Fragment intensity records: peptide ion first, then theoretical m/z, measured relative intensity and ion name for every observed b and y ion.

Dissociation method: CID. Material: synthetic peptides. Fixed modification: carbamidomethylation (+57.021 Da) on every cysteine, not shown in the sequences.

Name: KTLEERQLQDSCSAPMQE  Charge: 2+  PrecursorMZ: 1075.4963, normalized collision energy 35
```text
407.159:2 (y3)
472.277:2 (b4)
504.212:67 (y4)
575.249:8 (y5)
601.319:3 (b5)
662.281:4 (y6)
757.420:6 (b6)
775.340:1 (y13++)
822.312:3 (y7)
823.894:12 (b14++)
872.420:11 (b15++)
885.479:6 (b7)
909.344:14 (y8)
937.940:19 (b16++)
960.925:3 (y16++)
998.563:17 (b8)
1001.970:65 (b17++)
1011.449:18 (y17++)
1024.371:3 (y9)
1126.621:23 (b9)
1152.430:4 (y10)
1241.648:55 (b10)
1265.514:2 (y11)
1328.680:8 (b11)
1488.711:4 (b12)
1549.673:6 (y13)
1575.743:7 (b13)
1646.780:100 (b14)
1678.716:8 (y14)
1807.759:2 (y15)
1874.874:2 (b16)
```

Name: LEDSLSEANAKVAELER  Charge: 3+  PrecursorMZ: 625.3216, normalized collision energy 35
```text
243.134:8 (b2)
358.161:3 (b3)
445.193:2 (b4)
546.288:1 (y4)
550.807:5 (y10++)
558.277:5 (b5)
615.328:5 (y11++)
617.325:3 (y5)
658.844:36 (y12++)
715.386:11 (y13++)
716.394:4 (y6)
758.902:15 (y14++)
816.415:100 (y15++)
880.937:10 (y16++)
```

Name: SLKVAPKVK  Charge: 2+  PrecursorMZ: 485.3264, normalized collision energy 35
```text
147.113:6 (y1)
201.123:6 (b2)
214.647:4 (b4++)
246.181:7 (y2)
298.692:1 (b6++)
321.221:1 (y6++)
329.218:10 (b3)
362.739:1 (b7++)
374.276:3 (y3)
385.268:100 (y7++)
412.274:11 (b8++)
428.287:45 (b4)
441.810:8 (y8++)
471.329:41 (y4)
499.324:19 (b5)
542.366:69 (y5)
596.377:3 (b6)
641.434:95 (y6)
724.472:9 (b7)
769.529:21 (y7)
823.540:34 (b8)
```

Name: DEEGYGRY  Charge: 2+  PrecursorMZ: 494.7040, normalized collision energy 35
```text
182.081:13 (y1)
245.077:68 (b2)
279.637:2 (y4++)
338.182:7 (y2)
372.669:9 (y6++)
374.119:39 (b3)
395.204:82 (y3)
404.167:6 (b7++)
431.141:14 (b4)
437.190:9 (y7++)
558.267:32 (y4)
594.204:30 (b5)
615.289:100 (y5)
651.226:2 (b6)
744.331:96 (y6)
807.327:22 (b7)
```

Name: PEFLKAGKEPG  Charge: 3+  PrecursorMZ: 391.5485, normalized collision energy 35
```text
173.092:39 (y2)
227.103:35 (b2)
279.648:57 (y6++)
302.135:4 (y3)
308.179:7 (b5++)
343.697:45 (b6++)
372.208:19 (b7++)
374.171:53 (b3)
400.237:5 (y8++)
430.230:13 (y4)
436.255:16 (b8++)
473.771:88 (y9++)
487.251:100 (y5)
500.777:32 (b9++)
538.293:66 (y10++)
549.303:3 (b10++)
558.288:69 (y6)
615.350:21 (b5)
686.383:7 (y7)
799.467:2 (y8)
```

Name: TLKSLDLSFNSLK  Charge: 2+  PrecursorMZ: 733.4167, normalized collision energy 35
```text
329.692:1 (b6++)
343.234:4 (b3)
347.229:2 (y3)
430.266:8 (b4)
461.272:4 (y4)
543.350:8 (b5)
603.822:2 (b11++)
608.340:7 (y5)
626.351:100 (y11++)
658.377:20 (b6)
660.364:2 (b12++)
682.893:6 (y12++)
695.372:20 (y6)
771.461:8 (b7)
808.456:32 (y7)
858.493:3 (b8)
923.483:30 (y8)
1005.562:2 (b9)
1036.567:22 (y9)
1119.604:2 (b10)
1123.599:66 (y10)
1206.636:2 (b11)
1251.694:8 (y11)
1319.721:3 (b12)
```

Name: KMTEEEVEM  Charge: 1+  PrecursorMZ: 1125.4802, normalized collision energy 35
```text
490.233:5 (b4)
619.276:10 (b5)
748.318:24 (b6)
847.387:93 (b7)
866.345:2 (y7)
976.429:100 (b8)
997.385:2 (y8)
```

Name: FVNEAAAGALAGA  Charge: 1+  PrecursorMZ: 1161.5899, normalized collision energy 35
```text
530.293:2 (y7)
601.330:3 (y8)
632.304:1 (b6)
672.367:2 (y9)
703.341:5 (b7)
760.362:3 (b8)
831.400:24 (b9)
915.453:1 (y11)
944.484:50 (b10)
1015.521:100 (b11)
1072.542:39 (b12)
```

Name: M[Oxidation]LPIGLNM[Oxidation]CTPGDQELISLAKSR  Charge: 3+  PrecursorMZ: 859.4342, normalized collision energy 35
```text
261.127:1 (b2)
461.283:2 (y4)
471.264:2 (b4)
528.285:2 (b5)
572.838:1 (y10++)
641.369:5 (b6)
661.399:3 (y6)
707.388:10 (y13++)
755.412:5 (b7)
757.912:3 (y14++)
774.483:10 (y7)
837.928:30 (y15++)
887.567:1 (y8)
902.447:1 (b8)
911.445:6 (y16++)
968.467:15 (y17++)
1016.610:2 (y9)
1025.009:9 (y18++)
1053.520:27 (y19++)
1062.478:2 (b9)
1110.062:1 (y20++)
1144.668:1 (y10)
1158.588:100 (y21++)
1163.526:2 (b10)
1215.130:1 (y22++)
```

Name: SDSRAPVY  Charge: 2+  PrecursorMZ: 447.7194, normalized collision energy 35
```text
182.081:51 (y1)
203.066:4 (b2)
281.150:3 (y2)
307.648:4 (b6++)
357.182:21 (b7++)
378.202:11 (y3)
517.237:12 (b5)
614.289:2 (b6)
692.373:10 (y6)
713.358:100 (b7)
```

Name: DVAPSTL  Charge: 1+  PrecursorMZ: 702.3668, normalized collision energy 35
```text
215.103:3 (b2)
233.150:2 (y2)
286.140:2 (b3)
417.234:100 (y4)
470.225:2 (b5)
488.271:22 (y5)
571.272:16 (b6)
```

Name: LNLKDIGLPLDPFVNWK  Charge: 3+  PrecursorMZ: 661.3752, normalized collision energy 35
```text
395.716:14 (y6++)
434.269:3 (b8++)
447.235:3 (y3)
453.229:4 (y7++)
469.313:2 (b4)
482.795:7 (b9++)
539.337:7 (b10++)
546.303:2 (y4)
558.298:100 (y9++)
596.850:38 (b11++)
614.840:2 (y10++)
643.351:2 (y11++)
693.372:2 (y5)
697.424:3 (b6)
754.446:4 (b7)
768.445:2 (b14++)
790.425:30 (y6)
867.530:49 (b8)
877.996:2 (y15++)
905.452:13 (y7)
1018.536:2 (y8)
1077.667:2 (b10)
1115.588:6 (y9)
1192.694:4 (b11)
```

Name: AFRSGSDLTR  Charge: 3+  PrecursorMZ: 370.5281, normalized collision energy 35
```text
175.119:5 (y1)
195.129:13 (y3++)
219.113:13 (b2)
252.642:13 (y4++)
260.137:5 (b5++)
276.167:71 (y2)
296.158:5 (y5++)
303.653:13 (b6++)
361.167:58 (b7++)
375.214:3 (b3)
389.251:45 (y3)
417.709:16 (b8++)
446.236:100 (y8++)
468.233:3 (b9++)
504.278:29 (y4)
519.267:39 (b5)
606.299:13 (b6)
721.326:16 (b7)
```

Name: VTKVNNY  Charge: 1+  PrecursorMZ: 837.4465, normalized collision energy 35
```text
296.124:4 (y2)
329.218:23 (b3)
410.167:48 (y3)
428.287:100 (b4)
509.235:13 (y4)
542.330:45 (b5)
637.330:88 (y5)
656.373:89 (b6)
738.378:16 (y6)
```